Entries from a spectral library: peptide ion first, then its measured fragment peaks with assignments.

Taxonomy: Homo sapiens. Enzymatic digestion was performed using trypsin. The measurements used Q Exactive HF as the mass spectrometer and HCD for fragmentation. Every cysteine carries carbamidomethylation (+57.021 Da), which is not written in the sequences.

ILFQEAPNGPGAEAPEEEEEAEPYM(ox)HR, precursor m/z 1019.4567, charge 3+
120.081 400 imm F
129.103 106
136.076 106 imm Y
138.055 150
165.103 124
175.119 321 y1
199.109 119
199.180 397 a2
201.087 150 internal EA
227.176 605 b2
228.208 130
230.115 108 internal QE-CO
258.109 197 internal QE
276.134 515 internal FQ
329.146 215 internal QEA
360.168 232 y5++
389.217 160 internal LFQ
405.177 276 internal FQE
412.183 108 internal EAPN
426.199 209 internal QEAP
476.213 111 internal FQEA
477.210 118
489.165 113
518.263 118 internal LFQE
588.238 108
589.300 214
605.259 135
606.253 147
623.279 118
627.262 129
655.332 257 y5-CH4SO
677.290 213
687.333 177
694.315 311
702.383 213 b6
719.330 846 y5
784.375 111 y6-CH4SO
819.383 117
831.342 237 y13++
848.371 245 y6
855.413 129 y7-CH4SO
919.406 205 y7
984.467 174
1001.512 105
1021.420 999
1040.952 116
1043.938 219 y18++
1048.458 168 y8
1072.454 123 y19++
1146.000 239 y21-CH4SO++
1168.992 199 y21-H2O++
1169.488 313 y21-NH3++
1173.002 105
1177.487 125 y9
1177.995 423 y21++
1214.008 121
1307.540 107
1353.636 229
1370.609 107
1597.686 293 y13-CH4SO
1636.708 113
1661.691 420 y13
1668.720 135 y14-CH4SO
1732.708 182 y14
Reliability: 0.99

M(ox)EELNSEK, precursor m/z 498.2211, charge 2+
120.081 65
129.102 338 y1-H2O
130.086 217 y1-NH3
133.043 40
136.076 40
141.066 41
147.113 351 y1
152.057 30
155.081 38
156.077 36
158.092 39
167.081 48
175.119 143
183.076 91
185.092 76
195.076 49
204.080 66
211.071 61
213.088 48 b2-CH4SO
217.081 31
221.128 47
237.090 55
239.107 43
242.114 38
249.090 128 a2
258.144 51 y2-H2O
259.075 42 b2-H2O
270.109 50
276.155 33 y2
277.085 73 b2
288.203 82
296.089 33
307.144 42
342.129 39 b3-CH4SO
353.039 999
355.073 38
363.188 117 y3
369.016 80
371.050 587
382.161 34
406.127 50 b3
411.082 32
429.696 65
442.278 61
457.217 48
460.204 43 y4-NH3
466.222 255 p-CH4SO++
477.230 140 y4
480.210 33
481.243 36
489.708 41 p-NH3++
489.755 41
490.248 31
590.315 151 y5
626.361 30
628.342 71
701.348 45 y6-H2O
719.361 174 y6
727.410 44
748.314 33
765.401 72
830.386 63 y7-H2O
848.399 92 y7
858.383 179
Reliability: 0.99